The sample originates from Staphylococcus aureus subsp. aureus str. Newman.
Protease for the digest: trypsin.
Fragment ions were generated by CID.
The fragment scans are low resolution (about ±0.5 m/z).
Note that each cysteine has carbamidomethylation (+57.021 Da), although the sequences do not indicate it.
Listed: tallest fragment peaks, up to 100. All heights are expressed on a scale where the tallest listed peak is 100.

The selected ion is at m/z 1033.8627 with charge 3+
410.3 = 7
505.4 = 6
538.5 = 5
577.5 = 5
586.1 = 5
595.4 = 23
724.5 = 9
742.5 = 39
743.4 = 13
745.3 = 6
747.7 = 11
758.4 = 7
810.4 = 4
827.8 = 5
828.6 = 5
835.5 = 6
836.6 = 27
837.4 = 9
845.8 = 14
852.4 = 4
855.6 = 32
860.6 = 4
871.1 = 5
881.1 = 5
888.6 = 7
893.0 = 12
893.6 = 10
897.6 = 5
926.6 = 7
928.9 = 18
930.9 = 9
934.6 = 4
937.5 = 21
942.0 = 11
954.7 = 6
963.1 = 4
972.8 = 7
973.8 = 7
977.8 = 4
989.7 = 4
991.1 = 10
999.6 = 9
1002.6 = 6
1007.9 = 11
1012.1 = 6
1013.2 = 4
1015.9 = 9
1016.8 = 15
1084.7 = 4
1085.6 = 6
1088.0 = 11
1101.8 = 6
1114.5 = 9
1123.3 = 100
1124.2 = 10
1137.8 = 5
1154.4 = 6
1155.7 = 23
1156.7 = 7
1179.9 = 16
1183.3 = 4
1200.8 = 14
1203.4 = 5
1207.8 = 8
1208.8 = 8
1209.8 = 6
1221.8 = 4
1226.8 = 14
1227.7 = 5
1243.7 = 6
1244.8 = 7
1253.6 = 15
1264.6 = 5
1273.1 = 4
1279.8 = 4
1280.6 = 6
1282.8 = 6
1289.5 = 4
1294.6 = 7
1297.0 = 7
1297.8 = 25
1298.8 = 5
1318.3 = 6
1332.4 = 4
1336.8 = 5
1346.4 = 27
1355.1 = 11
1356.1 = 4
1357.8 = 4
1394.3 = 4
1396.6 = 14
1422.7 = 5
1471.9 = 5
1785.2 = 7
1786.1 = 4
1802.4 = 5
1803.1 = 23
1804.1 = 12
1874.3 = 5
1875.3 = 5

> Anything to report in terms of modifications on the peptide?
Yes. Present: a heavy SILAC label on K31.

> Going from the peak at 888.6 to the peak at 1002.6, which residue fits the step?
The two peaks differ by 114.0; this matches asparagine (N), residue mass 114.0.

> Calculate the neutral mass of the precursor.
Taking the proton mass 1.00728 off the m/z and then multiplying by 3 gives 3098.566 Da.

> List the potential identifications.
GYAVGGGNVLNVVCDLTIAADNAIFGQTGPK[+8.0142] (prob. 99%)

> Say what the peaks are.
y4 = 410.3; y5 = 538.5; y6 = 595.4; y7 = 742.5; y8 = 855.6; y9 = 926.6; y11 = 1155.7; y12 = 1226.8; y13 = 1297.8; y27++ = 1355.1; b6 = 505.4; b10 = 888.6; b11 = 1002.6; b13 = 1200.8; b17++ = 845.8; b18 = 1803.1; b19++ = 937.5; b22++ = 1088.0; b23++ = 1123.3; b24++ = 1179.9; y6-H2O = 577.5; y7-H2O = 724.5; y12-H2O = 1208.8; y13-H2O = 1279.8; y15-H2O++ = 747.7; y19-H2O++ = 991.1; b9-NH3 = 758.4; b12-NH3 = 1084.7; b17-H2O++ = 836.6; b18-H2O++ = 893.0; b27-H2O++ = 1336.8; a10 = 860.6; y7 13C = 743.4; y11 13C = 1156.7; y12 13C = 1227.7; y13 13C = 1298.8; b18 13C = 1804.1

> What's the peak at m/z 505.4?
The peak at m/z 505.4 is the ion b6, which here means the first 6 residues (GYAVGG), charge 1+.

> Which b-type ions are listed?
b6, b10, b11, b13, b17, b18, b19, b22, b23 and b24.

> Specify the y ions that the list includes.
y4, y5, y6, y7, y8, y9, y11, y12, y13 and y27.

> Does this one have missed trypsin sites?
Zero.